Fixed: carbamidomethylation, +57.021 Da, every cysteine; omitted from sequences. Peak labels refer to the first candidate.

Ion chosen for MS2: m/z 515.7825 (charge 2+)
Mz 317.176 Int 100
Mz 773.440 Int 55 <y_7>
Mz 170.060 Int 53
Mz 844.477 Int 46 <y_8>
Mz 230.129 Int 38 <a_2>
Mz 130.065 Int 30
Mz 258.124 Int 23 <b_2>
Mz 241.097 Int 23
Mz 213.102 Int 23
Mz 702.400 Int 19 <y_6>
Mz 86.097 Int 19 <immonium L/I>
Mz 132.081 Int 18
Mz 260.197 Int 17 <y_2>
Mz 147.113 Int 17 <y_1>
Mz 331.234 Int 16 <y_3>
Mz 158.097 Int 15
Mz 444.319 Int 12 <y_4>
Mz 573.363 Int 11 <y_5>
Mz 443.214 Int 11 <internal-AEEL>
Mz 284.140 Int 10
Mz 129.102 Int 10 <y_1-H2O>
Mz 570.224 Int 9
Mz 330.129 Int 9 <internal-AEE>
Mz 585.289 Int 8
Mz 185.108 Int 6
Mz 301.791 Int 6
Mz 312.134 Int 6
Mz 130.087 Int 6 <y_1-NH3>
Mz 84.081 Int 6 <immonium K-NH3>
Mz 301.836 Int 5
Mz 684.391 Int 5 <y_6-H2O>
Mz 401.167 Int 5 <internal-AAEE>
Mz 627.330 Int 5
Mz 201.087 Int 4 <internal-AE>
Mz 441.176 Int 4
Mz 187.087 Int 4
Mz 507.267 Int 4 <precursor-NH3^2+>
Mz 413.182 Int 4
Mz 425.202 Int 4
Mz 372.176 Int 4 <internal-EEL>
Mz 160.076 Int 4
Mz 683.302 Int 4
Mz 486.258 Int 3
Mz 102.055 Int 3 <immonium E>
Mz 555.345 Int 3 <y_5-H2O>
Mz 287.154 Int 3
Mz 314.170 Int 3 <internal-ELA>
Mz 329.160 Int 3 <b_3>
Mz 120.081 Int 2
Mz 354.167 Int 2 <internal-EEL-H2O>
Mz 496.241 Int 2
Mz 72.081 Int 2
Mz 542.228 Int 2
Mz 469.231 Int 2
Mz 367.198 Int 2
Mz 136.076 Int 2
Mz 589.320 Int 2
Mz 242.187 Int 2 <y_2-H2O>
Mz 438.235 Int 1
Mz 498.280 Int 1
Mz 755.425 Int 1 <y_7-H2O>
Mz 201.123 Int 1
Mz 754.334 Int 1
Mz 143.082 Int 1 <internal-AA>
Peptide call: WAAEELALK
Conf.: high, 99%
Alternatives: none in contention
Monoisotopic mass: 1029.5495 Da
Error: +0.9 ppm
Share of listed intensity explained: 49%
Protein match: Hamartin (SMACR_00891, A0A8S8ZN76)
Position in protein: 689-697
Taxon: Sordaria macrospora
Precursor neutral mass: 1029.550 Da
Residues whose order the peaks leave open: none

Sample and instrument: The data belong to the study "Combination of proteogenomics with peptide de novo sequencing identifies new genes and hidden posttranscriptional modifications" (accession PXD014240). The sample was prepared from Sordaria macrospora. The sample: strain: R19027 (wild type); genotype: wild type; genome: PRJNA391581; material: mycelium; time: 7 days; medium: BMM liquid medium; method: trypsin digestion, pH 8. The digestion used trypsin.